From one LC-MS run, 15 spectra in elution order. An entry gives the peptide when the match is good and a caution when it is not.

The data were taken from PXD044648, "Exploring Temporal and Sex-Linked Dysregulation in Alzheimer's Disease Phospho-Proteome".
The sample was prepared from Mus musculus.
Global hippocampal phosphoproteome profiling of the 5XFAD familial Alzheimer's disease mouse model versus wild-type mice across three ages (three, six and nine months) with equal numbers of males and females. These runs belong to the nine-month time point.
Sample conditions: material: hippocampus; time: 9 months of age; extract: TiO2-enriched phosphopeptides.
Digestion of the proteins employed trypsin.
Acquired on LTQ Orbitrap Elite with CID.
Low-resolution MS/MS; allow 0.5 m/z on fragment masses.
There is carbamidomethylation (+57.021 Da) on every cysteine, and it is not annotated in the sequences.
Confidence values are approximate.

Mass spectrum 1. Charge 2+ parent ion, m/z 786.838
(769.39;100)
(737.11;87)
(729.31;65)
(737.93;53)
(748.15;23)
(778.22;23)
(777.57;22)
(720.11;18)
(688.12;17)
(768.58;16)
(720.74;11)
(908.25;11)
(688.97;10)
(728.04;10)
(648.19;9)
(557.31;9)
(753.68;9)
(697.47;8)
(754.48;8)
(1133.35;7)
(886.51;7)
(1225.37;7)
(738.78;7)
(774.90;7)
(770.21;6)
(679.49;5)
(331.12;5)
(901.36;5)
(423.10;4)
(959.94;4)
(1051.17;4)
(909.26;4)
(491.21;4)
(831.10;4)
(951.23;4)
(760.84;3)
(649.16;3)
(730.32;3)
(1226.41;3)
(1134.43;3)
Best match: QSHSPQPSS[+79.9663]PEPSK
Conf.: 0.75
Also possible: QSHSPQPS[+79.9663]SPEPSK, 0.15
Measured neutral mass: 1571.661 Da
Explained peaks under the best match:
331.12 y3
423.10 b4-NH3
557.31 y5
648.19 b6-NH3
649.16 b6-NH3 13C
679.49 y12 2+
777.57 precursor-H2O 2+
908.25 y8
909.26 y8 13C
1133.35 y10
1134.43 y10 13C
1225.37 b11-NH3
1226.41 b11-NH3 13C

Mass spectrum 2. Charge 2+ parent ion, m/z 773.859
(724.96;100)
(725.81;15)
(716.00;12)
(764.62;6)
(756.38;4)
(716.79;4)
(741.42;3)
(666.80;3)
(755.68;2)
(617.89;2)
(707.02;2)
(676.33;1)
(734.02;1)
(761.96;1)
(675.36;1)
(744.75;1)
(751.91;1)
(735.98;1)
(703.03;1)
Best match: TLTSGSRES[+79.9663]NISSK
Conf.: 0.15
Also possible: TLTSGSRESNIS[+79.9663]SK, 0.10; TLTSGSRESNISS[+79.9663]K, 0.10; TLTSGS[+79.9663]RESNISSK, 0.10
Measured neutral mass: 1545.703 Da
Explained peaks under the best match:
617.89 y12-H3PO4 2+
666.80 y12 2+
724.96 precursor-H3PO4 2+

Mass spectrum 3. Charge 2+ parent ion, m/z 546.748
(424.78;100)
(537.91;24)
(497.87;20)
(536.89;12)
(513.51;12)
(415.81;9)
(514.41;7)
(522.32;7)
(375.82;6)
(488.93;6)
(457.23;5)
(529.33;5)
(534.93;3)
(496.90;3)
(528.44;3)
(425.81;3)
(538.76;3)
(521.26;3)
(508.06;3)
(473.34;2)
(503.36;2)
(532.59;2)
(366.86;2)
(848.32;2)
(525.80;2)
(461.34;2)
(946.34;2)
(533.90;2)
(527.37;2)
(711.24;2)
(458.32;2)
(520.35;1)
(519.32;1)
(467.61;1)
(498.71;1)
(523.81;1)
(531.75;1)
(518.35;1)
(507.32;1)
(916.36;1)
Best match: FPHSS[+79.9663]PNVK
Conf.: 0.60
Also possible: FPHS[+79.9663]SPNVK, 0.35
Measured neutral mass: 1091.481 Da
Explained peaks under the best match:
415.81 y7-H2O 2+ or b7-NH3 2+
424.78 y7 2+ or b8-H3PO4 2+
457.23 y4
458.32 y4 13C
473.34 y8 2+
497.87 precursor-H3PO4 2+
537.91 precursor-H2O 2+

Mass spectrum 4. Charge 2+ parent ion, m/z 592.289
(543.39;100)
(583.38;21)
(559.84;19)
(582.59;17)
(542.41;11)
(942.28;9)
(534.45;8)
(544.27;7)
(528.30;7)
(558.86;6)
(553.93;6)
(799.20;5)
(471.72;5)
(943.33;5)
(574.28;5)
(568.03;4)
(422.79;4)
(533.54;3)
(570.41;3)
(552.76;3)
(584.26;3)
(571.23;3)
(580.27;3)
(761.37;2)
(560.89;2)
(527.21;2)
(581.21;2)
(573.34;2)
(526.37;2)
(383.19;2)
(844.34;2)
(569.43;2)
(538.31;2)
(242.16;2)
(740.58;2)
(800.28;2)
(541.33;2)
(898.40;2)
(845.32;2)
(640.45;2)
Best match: KLPTSESS[+79.9663]VR
Conf.: 0.45
Also possible: KLPTSES[+79.9663]SVR, 0.35; KLPTS[+79.9663]ESSVR, 0.05
Measured neutral mass: 1182.563 Da
Explained peaks under the best match:
422.79 y8-H3PO4 2+
471.72 y8 2+
527.21 b5
528.30 y4
543.39 precursor-H3PO4 2+
583.38 precursor-H2O 2+
844.34 y8-H3PO4
942.28 y8
943.33 y8 13C

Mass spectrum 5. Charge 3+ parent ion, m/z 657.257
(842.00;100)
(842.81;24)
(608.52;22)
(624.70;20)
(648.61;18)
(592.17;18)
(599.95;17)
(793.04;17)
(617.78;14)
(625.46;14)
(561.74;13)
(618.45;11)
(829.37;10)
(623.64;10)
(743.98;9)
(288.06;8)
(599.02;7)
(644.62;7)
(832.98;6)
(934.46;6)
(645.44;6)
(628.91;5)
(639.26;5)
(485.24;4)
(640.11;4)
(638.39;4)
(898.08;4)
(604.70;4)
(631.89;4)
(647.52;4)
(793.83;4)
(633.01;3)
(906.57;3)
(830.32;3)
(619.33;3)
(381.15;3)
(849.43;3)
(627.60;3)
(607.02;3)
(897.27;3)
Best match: TGEPDEEEGTFRS[+79.9663]S[+79.9663]IR
Conf.: 0.60
Also possible: TGEPDEEEGT[+79.9663]FRSS[+79.9663]IR, 0.20; TGEPDEEEGT[+79.9663]FRS[+79.9663]SIR, 0.15
Measured neutral mass: 1968.749 Da
Explained peaks under the best match:
288.06 y2 or b3
561.74 y13 3+
623.64 y15 3+
624.70 precursor-H3PO4 3+
842.00 y13 2+ or b14 2+
849.43 b15-H3PO4 2+

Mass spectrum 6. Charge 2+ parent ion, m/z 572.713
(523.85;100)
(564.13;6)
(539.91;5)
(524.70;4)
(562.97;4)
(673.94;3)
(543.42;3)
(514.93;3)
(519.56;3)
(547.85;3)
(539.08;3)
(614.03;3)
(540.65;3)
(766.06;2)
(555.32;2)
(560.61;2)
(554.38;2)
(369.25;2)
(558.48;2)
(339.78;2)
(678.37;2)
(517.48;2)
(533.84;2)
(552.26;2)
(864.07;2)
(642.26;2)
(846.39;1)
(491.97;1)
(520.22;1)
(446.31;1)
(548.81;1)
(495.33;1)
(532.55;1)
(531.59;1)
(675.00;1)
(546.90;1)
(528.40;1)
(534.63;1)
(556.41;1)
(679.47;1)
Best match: MS[+79.9663]GFM[+15.9949]YQGK
Conf.: 0.85
Also possible: none
Modified residues: phosphorylation on S2 and oxidation on M5
Measured neutral mass: 1143.411 Da
Explained peaks:
523.85 precursor-H3PO4 2+
552.26 b5-H3PO4

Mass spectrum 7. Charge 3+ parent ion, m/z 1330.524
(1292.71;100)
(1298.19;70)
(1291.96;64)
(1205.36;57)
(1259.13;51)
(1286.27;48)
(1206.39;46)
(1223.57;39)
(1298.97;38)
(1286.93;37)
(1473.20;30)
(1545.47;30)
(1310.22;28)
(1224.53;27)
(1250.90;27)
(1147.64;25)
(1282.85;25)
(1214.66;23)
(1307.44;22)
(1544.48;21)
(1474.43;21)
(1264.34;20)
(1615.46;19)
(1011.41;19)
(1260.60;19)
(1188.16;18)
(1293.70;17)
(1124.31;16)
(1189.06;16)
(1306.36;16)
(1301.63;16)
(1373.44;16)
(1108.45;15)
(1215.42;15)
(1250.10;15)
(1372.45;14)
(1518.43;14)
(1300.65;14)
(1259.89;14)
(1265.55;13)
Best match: EAQGQEGEEAEEGEEKEEEEGAAATS[+79.9663]PPAEEAAS[+79.9663]PEK
Conf.: 0.85
Also possible: none
Modified residues: phosphorylation on S26 and phosphorylation on S34
Measured neutral mass: 3988.550 Da
Explained peaks:
1108.45 y10
1124.31 b20 2+
1205.36 y11
1206.39 y11 13C
1223.57 b23 2+
1250.10 b24-H2O 2+ or y23-H2O 2+
1259.13 y23 2+ or b24 2+
1298.19 precursor-H3PO4 3+
1372.45 y12
1473.20 y13 or b14
1544.48 y14
1615.46 y15

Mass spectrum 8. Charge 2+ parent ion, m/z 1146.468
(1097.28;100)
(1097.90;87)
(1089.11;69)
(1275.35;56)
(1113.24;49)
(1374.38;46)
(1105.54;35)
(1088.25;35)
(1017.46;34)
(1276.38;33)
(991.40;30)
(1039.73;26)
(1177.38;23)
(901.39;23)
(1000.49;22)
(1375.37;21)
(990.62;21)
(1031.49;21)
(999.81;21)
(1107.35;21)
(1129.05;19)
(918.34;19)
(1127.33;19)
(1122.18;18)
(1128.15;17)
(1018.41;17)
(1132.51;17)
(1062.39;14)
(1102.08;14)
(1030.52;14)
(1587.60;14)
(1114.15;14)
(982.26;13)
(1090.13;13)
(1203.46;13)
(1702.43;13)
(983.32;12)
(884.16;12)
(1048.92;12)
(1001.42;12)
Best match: NVVNYDNVVDAGS[+79.9663]ETDEEDK
Conf.: 0.60
Also possible: NVVNYDNVVDAGSET[+79.9663]DEEDK, 0.40
Measured neutral mass: 2290.921 Da
Explained peaks under the best match:
901.39 b8-NH3
918.34 b8
991.40 y9-H3PO4
1000.49 b9-NH3
1001.42 b9-NH3 13C
1017.46 b9
1018.41 b9 13C
1062.39 y10-H3PO4
1089.11 y9 or y19 2+
1097.28 precursor-H3PO4 2+
1132.51 b10
1177.38 y11-H3PO4
1203.46 b11
1275.35 y11
1276.38 y11 13C
1374.38 y12
1375.37 y12 13C
1587.60 y14
1702.43 y15

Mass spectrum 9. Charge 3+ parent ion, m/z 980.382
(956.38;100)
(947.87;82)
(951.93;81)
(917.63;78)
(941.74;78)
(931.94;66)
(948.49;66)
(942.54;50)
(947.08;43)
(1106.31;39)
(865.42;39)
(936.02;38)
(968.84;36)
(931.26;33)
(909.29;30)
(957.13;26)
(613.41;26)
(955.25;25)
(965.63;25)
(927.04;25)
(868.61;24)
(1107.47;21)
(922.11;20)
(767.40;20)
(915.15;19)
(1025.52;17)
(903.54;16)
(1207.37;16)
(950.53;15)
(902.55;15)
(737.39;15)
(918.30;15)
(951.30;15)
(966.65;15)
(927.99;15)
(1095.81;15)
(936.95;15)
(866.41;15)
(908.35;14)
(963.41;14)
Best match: GGSLGCQTETDPDTQS[+79.9663]PPYMGATS[+79.9663]PPK
Conf.: 0.50
Also possible: GGSLGCQTETDPDTQS[+79.9663]PPYMGAT[+79.9663]SPPK, 0.05
Measured neutral mass: 2938.124 Da
Explained peaks under the best match:
613.41 y11 2+
737.39 y7
917.63 y16 2+
947.87 precursor-H3PO4 3+
955.25 b18 2+
963.41 a10
1025.52 y18 2+
1106.31 b11
1107.47 b11 13C

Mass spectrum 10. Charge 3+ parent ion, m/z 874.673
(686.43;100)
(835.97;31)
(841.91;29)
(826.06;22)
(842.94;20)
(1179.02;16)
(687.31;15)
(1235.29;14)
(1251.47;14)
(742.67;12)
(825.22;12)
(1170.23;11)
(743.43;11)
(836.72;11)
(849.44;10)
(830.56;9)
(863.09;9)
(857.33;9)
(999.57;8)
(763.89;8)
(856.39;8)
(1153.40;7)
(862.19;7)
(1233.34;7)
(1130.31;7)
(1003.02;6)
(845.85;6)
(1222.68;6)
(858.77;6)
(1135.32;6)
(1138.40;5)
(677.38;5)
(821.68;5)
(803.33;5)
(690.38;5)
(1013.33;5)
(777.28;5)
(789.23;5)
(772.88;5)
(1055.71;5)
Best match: TLS[+79.9663]QSSES[+79.9663]GTLPSGPPGHTM[+15.9949]EVSC
Conf.: 0.20
Also possible: TLSQS[+79.9663]SES[+79.9663]GTLPSGPPGHTM[+15.9949]EVSC, 0.15; TLS[+79.9663]QSS[+79.9663]ESGTLPSGPPGHTM[+15.9949]EVSC, 0.10; TLSQSS[+79.9663]ES[+79.9663]GTLPSGPPGHTM[+15.9949]EVSC, 0.10
Measured neutral mass: 2620.997 Da
Explained peaks under the best match:
686.43 y13 2+
856.39 y17-H3PO4 2+
1013.33 y19 2+
1138.40 b10
1153.40 b11-H3PO4
1170.23 b22-H2O 2+
1179.02 b22 2+
1222.68 b23 2+
1251.47 b11

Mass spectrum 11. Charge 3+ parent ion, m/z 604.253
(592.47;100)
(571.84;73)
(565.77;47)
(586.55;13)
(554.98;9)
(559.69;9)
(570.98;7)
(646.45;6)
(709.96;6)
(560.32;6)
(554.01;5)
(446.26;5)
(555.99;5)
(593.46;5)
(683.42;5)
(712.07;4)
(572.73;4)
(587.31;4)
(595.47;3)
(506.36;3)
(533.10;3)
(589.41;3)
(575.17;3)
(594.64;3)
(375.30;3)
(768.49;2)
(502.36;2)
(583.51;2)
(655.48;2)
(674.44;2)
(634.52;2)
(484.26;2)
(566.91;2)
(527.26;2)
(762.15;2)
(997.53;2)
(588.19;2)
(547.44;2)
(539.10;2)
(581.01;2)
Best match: EQLMNS[+79.9663]S[+79.9663]LGSGTASLR
Conf.: 0.40
Also possible: EQLMNSS[+79.9663]LGS[+79.9663]GTASLR, 0.25; EQLMNS[+79.9663]SLGS[+79.9663]GTASLR, 0.25
Measured neutral mass: 1809.737 Da
Explained peaks under the best match:
375.30 y3
446.26 y4
484.26 b4-H2O
502.36 b4
554.98 b10-H3PO4 2+
571.84 precursor-H3PO4 3+
586.55 y6-H2O
655.48 y12 2+
683.42 b12 2+

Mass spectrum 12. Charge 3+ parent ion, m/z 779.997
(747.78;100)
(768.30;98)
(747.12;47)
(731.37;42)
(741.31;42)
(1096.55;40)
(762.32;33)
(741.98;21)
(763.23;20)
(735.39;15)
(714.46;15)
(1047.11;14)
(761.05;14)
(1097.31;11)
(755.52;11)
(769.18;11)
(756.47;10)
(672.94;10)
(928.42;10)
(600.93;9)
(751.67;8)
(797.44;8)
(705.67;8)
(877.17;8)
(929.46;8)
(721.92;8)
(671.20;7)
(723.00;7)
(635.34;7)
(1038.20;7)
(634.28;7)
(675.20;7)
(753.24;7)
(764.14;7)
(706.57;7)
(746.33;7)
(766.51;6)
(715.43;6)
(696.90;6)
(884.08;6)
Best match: VAELEEEQSQGSSSYS[+79.9663]DWVK
Conf.: 0.40
Also possible: VAELEEEQSQGS[+79.9663]SSYSDWVK, 0.15; VAELEEEQSQGSS[+79.9663]SYSDWVK, 0.10; VAELEEEQS[+79.9663]QGSSSYSDWVK, 0.10
Measured neutral mass: 2336.969 Da
Explained peaks under the best match:
600.93 b11 2+
635.34 b12-H2O 2+
671.20 b6
705.67 y12 2+
714.46 y5
715.43 y5 13C
731.37 b14 2+
747.78 precursor-H3PO4 3+
761.05 y13-H2O 2+
877.17 y6
928.42 b8
1047.11 b18 2+
1096.55 b19 2+

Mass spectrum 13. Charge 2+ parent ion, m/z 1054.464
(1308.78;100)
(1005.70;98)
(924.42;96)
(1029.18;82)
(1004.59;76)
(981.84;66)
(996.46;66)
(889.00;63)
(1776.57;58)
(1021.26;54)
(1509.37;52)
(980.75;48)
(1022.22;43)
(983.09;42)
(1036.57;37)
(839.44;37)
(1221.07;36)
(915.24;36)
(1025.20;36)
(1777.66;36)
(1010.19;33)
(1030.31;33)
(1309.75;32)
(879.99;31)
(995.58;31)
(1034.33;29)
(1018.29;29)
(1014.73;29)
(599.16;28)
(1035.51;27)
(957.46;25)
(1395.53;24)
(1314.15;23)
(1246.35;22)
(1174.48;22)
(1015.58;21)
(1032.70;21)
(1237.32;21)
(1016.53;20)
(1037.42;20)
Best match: EAAGGNDSSGATS[+79.9663]PINPAVALE
Conf.: 0.50
Also possible: none
Measured neutral mass: 2106.913 Da
Explained peaks:
599.16 y6
1005.70 precursor-H3PO4 2+
1018.29 b12
1174.48 y11-NH3
1308.78 y14-H3PO4
1309.75 y14-H3PO4 13C
1395.53 b15
1509.37 b16
1776.57 b19
1777.66 b19 13C

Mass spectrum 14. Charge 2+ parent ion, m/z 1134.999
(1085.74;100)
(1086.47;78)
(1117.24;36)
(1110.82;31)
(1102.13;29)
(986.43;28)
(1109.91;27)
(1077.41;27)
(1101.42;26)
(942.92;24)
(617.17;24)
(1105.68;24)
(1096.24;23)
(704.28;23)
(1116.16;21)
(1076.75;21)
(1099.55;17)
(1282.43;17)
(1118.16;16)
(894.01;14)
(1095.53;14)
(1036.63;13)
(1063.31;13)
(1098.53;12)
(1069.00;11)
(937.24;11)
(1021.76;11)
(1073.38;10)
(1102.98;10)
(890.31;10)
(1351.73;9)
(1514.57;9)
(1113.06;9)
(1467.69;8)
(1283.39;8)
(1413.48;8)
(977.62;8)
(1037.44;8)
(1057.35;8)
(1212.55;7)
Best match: LLASPDASTLENS[+79.9663]WSPDEEK
Conf.: 0.85
Also possible: LLASPDASTLENSWS[+79.9663]PDEEK, 0.15
Modified residues: phosphorylation on S13
Measured neutral mass: 2267.983 Da
Explained peaks under the best match:
617.17 y5
704.28 y6
890.31 y7
894.01 y16-H3PO4 2+
942.92 y16 2+
977.62 y17-H2O 2+
986.43 y17 2+
1057.35 y8
1073.38 y9-H3PO4
1085.74 precursor-H3PO4 2+
1098.53 b11
1212.55 b12
1282.43 y10-H2O
1413.48 y11
1467.69 b14-H3PO4
1514.57 y12

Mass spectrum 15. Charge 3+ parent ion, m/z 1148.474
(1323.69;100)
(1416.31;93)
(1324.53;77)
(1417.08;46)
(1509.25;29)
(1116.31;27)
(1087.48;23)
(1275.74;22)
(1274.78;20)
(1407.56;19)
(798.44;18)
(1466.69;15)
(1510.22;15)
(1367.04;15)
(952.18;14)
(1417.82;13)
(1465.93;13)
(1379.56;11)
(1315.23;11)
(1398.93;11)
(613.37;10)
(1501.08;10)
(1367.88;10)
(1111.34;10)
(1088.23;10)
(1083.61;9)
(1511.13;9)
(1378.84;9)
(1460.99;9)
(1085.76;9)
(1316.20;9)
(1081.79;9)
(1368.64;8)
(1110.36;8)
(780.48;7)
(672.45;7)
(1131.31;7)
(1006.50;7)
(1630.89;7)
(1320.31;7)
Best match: IALESVGQPEEQMESGNCS[+79.9663]GGDDDWTHLSSK
Conf.: 0.30
Also possible: IALESVGQPEEQMES[+79.9663]GNCSGGDDDWTHLSSK, 0.20; IALESVGQPEEQMESGNCSGGDDDWTHLSS[+79.9663]K, 0.15; IALESVGQPEEQMESGNCSGGDDDWTHLS[+79.9663]SK, 0.15
Measured neutral mass: 3442.400 Da
Explained peaks under the best match:
613.37 b6
672.45 y6
780.48 b8-H2O
798.44 b8
952.18 y17 2+
1083.61 b20-H2O 2+
1087.48 y29 3+
1116.31 precursor-H3PO4 3+
1274.78 y23-H3PO4 2+ or y22 2+
1323.69 y23 2+
1367.04 y25-H3PO4 2+
1416.31 y25 2+
1465.93 y26 2+
1466.69 y13-H2O
1509.25 y27 2+